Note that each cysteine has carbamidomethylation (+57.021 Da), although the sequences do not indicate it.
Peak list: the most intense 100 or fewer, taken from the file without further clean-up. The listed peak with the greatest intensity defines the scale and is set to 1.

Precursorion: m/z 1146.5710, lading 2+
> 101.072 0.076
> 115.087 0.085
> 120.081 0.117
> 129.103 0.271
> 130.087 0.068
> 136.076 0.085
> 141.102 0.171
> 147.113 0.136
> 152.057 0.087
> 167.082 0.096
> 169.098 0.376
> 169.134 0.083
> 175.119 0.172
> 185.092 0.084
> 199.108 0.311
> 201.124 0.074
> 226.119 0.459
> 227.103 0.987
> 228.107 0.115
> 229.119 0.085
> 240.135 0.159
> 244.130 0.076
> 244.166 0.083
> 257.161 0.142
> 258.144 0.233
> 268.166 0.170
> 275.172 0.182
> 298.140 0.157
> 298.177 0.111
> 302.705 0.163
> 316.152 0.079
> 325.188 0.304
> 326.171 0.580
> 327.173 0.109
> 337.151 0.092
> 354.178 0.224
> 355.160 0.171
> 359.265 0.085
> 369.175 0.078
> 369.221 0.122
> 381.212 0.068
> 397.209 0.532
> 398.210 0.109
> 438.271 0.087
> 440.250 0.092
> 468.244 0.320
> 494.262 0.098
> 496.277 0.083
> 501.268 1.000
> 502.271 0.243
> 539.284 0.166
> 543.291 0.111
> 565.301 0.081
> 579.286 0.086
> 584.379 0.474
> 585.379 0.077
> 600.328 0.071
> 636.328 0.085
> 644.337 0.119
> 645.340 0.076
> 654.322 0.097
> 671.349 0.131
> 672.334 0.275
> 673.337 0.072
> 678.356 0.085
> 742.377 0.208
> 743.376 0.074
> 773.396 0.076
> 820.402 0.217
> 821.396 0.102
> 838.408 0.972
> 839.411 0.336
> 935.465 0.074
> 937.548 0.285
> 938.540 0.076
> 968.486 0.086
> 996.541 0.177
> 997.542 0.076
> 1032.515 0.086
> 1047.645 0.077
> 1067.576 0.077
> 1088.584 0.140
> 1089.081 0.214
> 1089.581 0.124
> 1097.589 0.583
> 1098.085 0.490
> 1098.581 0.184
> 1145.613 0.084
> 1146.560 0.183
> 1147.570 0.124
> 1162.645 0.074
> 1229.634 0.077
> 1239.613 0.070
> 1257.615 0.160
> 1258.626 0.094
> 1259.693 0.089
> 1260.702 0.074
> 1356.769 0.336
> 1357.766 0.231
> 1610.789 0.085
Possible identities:
- EKEREPS[+79.9663]PPPQPQQPQVIK (confidence 99%)
Formula: C97H159N28O34P
Theoretical neutral mass: 2291.1311 Da
Cleavages seen: 10 of 18
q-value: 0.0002
Protein's organism: Neurospora crassa
Stretches of unproven order: E1-K2, E3-R4, P6-S7, P10-Q11, P12-Q14, P15-Q16, V17-I18
Ion assignments: y1 +K (147.113), y3 +VI (359.265), y5 +PQ (584.379), y8 +PQQ (937.548), y10 +PQ (1162.645), y11 +P (1259.693), y12 +P (1356.769), b2 +EK (258.144), b4 +ER (543.291), b5 +E (672.334), y1-H2O (129.103), y1-NH3 (130.087), b2-H2O (240.135), b3-H2O (369.175), b5-H2O (654.322), b7-H3PO4 (838.408), b8-H3PO4 (935.465), b9-H3PO4 (1032.515), b11-H3PO4 (1257.615), b14-H3PO4 (1610.789), a5 (644.337), precursor-H3PO4²⁺ (1097.589), internal PQV (325.188), internal QPQ (354.178), internal PQVI (438.271), internal PQPQQ (579.286), internal PPPQPQ (645.340), internal PQQPQV (678.356), immonium Q (101.072), y5 isotope (585.379), b5 isotope (673.337), b7-H3PO4 isotope (839.411), precursor-H3PO4²⁺ isotope (1098.085), precursor-H3PO4²⁺ 2nd isotope (1098.581), b11-H3PO4 isotope (1258.626), y11 isotope (1260.702), y12 isotope (1357.766)

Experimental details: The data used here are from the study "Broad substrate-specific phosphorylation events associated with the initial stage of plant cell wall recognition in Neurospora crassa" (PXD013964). Species sampled: Neurospora crassa. Sample details: strain: FGSC 2489; genotype: wild type; medium: Vogel's salts, pre-grown on 2% sucrose; treatment: glucomannodextrins; dose: 2 mM; time: 2 minute; extract: IMAC phosphopeptide enrichment. enzyme=trypsin. Note that the instrument was Q Exactive.